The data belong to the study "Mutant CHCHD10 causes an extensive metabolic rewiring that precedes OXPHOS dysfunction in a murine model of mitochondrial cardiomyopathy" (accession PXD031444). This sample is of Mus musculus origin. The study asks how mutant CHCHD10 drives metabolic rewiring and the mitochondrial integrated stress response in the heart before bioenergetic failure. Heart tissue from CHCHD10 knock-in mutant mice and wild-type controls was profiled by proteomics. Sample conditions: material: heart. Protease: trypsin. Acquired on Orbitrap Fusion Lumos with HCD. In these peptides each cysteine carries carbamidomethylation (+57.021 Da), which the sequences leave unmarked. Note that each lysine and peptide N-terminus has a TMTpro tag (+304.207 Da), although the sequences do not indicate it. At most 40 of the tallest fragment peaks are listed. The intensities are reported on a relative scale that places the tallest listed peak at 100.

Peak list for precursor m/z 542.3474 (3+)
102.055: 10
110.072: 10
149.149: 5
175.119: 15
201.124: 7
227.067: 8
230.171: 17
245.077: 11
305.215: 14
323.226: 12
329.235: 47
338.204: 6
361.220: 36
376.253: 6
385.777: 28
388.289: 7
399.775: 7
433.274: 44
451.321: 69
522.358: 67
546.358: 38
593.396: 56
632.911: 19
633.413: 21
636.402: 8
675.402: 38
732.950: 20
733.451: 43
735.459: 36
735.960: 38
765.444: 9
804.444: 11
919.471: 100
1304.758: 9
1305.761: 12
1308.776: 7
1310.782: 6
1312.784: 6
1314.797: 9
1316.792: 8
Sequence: KLSLVDVSR
Match probability: 0.90
Monoisotopic mass: 1624.0169 Da
Mass error: +2.1 ppm
Share of listed intensity explained: 11%
Cleavages seen: 2 of 8
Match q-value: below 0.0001
From protein: SPRY domain-containing protein 4 (Spryd4, Q91WK1)
Position in protein: 161-169
Protein's organism: Mus musculus
Precursor neutral mass: 1624.020 Da
Order taken from the database: K1-D6, V7-S8
Assigned peaks: 175.119 -> y1 +R, 361.220 -> y3 +VS, 632.911 -> b6(2+), 305.215 -> intact tag, 633.413 -> b6(2+)+i